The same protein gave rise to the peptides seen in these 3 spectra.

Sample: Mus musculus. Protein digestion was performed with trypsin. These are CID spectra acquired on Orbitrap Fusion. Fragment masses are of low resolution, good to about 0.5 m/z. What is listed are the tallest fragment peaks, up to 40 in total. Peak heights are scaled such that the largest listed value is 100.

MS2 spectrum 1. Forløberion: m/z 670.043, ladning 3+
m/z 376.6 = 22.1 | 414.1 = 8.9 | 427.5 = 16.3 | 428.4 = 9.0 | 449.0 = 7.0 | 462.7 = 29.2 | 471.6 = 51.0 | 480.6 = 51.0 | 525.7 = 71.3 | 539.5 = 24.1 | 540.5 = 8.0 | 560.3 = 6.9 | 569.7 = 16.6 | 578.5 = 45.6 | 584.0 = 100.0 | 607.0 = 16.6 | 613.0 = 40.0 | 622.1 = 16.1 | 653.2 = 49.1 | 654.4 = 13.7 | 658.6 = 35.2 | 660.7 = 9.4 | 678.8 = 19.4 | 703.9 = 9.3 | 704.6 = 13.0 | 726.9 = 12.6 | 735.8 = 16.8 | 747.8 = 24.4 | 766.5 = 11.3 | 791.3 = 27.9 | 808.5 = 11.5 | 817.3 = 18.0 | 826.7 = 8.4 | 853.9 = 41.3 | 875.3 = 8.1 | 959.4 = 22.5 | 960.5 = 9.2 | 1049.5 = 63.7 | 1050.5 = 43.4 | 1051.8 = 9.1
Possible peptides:
1. GDSPASSK(+229.16)PVSINYK(+229.16), high
Identified fragments: 427.5 -> y5²⁺; 480.6 -> b8²⁺; 525.7 -> y7²⁺; 539.5 -> y2; 540.5 -> y2 isotope; 578.5 -> b10²⁺; 584.0 -> y12³⁺; 613.0 -> y13³⁺ or b11-H2O²⁺; 622.1 -> b11²⁺; 653.2 -> y3; 654.4 -> y3 isotope; 678.8 -> b12²⁺; 703.9 -> y8²⁺; 735.8 -> b13²⁺; 747.8 -> y9²⁺; 766.5 -> y4; 791.3 -> y10²⁺; 817.3 -> b14²⁺; 826.7 -> y11²⁺; 875.3 -> y12²⁺; 959.4 -> b8; 960.5 -> b8 isotope; 1049.5 -> y7; 1050.5 -> y7 isotope

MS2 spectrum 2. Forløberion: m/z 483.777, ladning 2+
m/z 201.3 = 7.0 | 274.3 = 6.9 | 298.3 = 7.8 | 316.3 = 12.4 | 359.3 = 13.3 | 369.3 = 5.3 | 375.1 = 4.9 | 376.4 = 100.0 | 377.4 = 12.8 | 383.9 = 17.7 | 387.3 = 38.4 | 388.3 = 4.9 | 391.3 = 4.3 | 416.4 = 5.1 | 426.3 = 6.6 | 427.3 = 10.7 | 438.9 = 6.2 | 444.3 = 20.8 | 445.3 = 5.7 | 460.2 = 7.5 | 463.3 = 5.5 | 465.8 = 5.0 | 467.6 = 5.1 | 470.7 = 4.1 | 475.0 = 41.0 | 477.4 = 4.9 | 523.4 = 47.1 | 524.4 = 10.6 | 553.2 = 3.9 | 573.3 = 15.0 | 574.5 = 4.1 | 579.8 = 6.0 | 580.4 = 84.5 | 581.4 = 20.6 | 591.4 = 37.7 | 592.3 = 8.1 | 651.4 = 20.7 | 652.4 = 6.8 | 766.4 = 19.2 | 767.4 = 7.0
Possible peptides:
1. LSDAGFK(+229.16), high
Identified fragments: 201.3 -> b2; 298.3 -> b3-H2O; 316.3 -> b3; 359.3 -> y1-NH3 or a4; 369.3 -> b4-H2O; 376.4 -> y1; 377.4 -> y1 isotope; 383.9 -> y5²⁺; 387.3 -> b4; 388.3 -> b4 isotope; 426.3 -> b5-H2O; 427.3 -> y6²⁺; 444.3 -> b5; 445.3 -> b5 isotope; 475.0 -> p-H2O²⁺; 523.4 -> y2; 524.4 -> y2 isotope; 573.3 -> b6-H2O; 574.5 -> b6-H2O isotope; 580.4 -> y3; 581.4 -> y3 isotope; 591.4 -> b6; 592.3 -> b6 isotope; 651.4 -> y4; 652.4 -> y4 isotope; 766.4 -> y5; 767.4 -> y5 isotope

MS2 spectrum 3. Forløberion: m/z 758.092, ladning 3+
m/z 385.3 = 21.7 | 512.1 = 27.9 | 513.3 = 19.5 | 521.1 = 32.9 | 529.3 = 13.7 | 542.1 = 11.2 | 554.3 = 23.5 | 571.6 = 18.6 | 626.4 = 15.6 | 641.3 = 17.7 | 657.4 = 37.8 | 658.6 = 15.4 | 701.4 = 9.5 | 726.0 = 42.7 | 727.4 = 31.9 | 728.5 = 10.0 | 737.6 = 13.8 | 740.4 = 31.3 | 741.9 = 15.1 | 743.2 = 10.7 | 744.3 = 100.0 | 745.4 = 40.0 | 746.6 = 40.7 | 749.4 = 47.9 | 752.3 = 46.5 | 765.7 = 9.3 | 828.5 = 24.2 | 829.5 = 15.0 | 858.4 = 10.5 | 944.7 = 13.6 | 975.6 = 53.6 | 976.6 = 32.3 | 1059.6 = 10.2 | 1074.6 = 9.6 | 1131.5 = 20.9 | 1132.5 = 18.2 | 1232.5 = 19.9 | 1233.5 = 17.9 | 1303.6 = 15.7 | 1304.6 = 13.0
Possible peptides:
1. GNQQSPK(+229.16)ATGVFTTLQPLR, high
Identified fragments: 385.3 -> y3; 513.3 -> y4; 521.1 -> b8²⁺; 554.3 -> y13³⁺; 571.6 -> b9²⁺; 626.4 -> y5; 701.4 -> y17³⁺; 727.4 -> y6; 728.5 -> y6 isotope; 752.3 -> p-H2O³⁺; 828.5 -> y7; 829.5 -> y7 isotope; 944.7 -> b16²⁺; 975.6 -> y8; 976.6 -> y8 isotope; 1074.6 -> y9; 1131.5 -> y10; 1132.5 -> y10 isotope; 1232.5 -> y11; 1233.5 -> y11 isotope; 1303.6 -> y12; 1304.6 -> y12 isotope

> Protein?
Fibronectin (Fn1, P11276).